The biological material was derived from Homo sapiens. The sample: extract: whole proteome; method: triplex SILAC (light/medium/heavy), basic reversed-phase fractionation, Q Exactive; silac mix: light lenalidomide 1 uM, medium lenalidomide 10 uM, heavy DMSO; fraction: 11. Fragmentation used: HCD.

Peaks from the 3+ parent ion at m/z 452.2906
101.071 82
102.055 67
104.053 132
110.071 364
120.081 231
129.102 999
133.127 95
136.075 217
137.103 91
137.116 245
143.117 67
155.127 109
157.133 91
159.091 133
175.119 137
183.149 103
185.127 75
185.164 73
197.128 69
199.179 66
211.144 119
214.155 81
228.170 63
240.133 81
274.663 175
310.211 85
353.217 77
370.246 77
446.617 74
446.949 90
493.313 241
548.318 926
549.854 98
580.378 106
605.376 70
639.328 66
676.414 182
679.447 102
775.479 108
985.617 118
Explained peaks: 101.071 imm. Q | 120.081 b2-H2O++ | 136.075 imm. Y | 175.119 y1 | 183.149 internal LP-CO | 211.144 internal LP | 228.170 internal VK | 240.133 b2-NH3 | 274.663 y4++ | 310.211 internal PLV | 353.217 b3-NH3 | 370.246 b3 | 446.617 precursor-NH3+++ | 446.949 precursor-NH3+++ M+1 | 493.313 y8++ | 548.318 y4 | 549.854 y9++ | 580.378 b5 | 605.376 y10-NH3++ | 676.414 y5 | 679.447 b6 | 775.479 y6 | 985.617 y8
Candidates, best first:
- KQLPLVKPYLR: 0.99
Molecular formula: C65H111N17O14; Calculated mass: 1353.8496 Da; Mass error: +0.2 ppm; Matched intensity: 56%; Backbone bonds with an ion: 6 of 10; Protein match: Clathrin heavy chain 1 (CLTC, Q00610); Protein positions: 1443-1453; Protein's organism: Homo sapiens; Precursor neutral mass: 1353.850 Da; Residues whose order the peaks leave open: K1-Q2, P4-L5, P8-L10